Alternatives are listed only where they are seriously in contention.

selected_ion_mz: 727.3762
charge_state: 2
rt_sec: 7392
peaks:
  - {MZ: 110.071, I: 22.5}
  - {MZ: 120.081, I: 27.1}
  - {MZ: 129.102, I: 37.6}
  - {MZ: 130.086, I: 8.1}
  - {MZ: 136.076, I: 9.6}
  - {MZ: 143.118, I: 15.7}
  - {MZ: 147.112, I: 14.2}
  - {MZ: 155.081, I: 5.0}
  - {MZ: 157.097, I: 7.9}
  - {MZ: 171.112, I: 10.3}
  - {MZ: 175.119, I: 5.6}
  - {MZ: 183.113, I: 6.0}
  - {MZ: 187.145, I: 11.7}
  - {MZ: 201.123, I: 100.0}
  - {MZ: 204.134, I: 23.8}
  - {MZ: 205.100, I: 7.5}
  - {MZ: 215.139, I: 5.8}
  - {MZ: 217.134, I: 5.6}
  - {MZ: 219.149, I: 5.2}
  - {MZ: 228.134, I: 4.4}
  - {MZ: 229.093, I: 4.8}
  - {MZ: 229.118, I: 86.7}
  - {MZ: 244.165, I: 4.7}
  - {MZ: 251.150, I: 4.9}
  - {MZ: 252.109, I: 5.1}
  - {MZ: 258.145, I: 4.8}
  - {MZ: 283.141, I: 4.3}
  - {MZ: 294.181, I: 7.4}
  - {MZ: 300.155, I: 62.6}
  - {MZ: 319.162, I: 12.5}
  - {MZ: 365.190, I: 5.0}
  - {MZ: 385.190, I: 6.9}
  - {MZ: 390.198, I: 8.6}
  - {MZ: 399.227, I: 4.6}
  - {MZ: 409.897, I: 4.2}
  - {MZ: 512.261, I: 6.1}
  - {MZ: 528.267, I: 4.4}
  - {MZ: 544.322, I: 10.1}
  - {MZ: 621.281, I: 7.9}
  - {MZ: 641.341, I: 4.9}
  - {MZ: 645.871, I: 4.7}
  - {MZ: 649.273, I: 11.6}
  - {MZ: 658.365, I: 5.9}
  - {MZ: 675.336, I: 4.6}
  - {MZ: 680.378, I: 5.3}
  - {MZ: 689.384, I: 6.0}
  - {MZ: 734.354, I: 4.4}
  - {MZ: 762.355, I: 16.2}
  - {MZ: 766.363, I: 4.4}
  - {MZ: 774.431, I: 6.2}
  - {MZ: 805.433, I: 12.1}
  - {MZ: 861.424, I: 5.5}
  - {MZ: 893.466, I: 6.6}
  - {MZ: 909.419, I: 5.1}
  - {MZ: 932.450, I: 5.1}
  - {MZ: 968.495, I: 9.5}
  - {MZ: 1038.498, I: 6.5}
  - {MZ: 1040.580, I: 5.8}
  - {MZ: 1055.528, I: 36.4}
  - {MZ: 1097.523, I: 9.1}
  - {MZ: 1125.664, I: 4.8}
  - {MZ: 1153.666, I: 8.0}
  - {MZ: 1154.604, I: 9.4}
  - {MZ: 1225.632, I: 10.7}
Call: DIAVSYFNHLFK [70%]; else DIAVSYFNHIFK [25%]
Observed mass: 1452.738 Da
Marked peaks, taking the likeliest candidate: 201.123: a2+, 229.118: b2+, 300.155: b3+, 129.102: y1-H2O+, 1055.528: y8+, 120.081: Imm-F, 110.071: Imm-H, 143.118: int. AV-CO, 147.112: y1+, 805.433: y6+, 1225.632: y10+, 171.112: int. AV, 544.322: y4+, 136.076: Imm-Y, 968.495: y7+, 1154.604: y9+, 130.086: y1-NH3+, 294.181: y2+, 1038.498: y8-NH3+, 512.261: int. FNHL, 658.365: y5+, 252.109: int. NH, 365.190: int. NHL, 251.150: int. HL, 641.341: y5-NH3+, 258.145: int. AVS, 399.227: b4+, 528.267: y8++

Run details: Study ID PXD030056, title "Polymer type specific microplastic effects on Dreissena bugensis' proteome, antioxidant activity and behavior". Source organism: Dreissena rostriformis bugensis. Recorded for this sample: material: digestive gland. Enzyme used for proteolysis: trypsin. Tandem mass spectra were obtained on Q Exactive HF-X.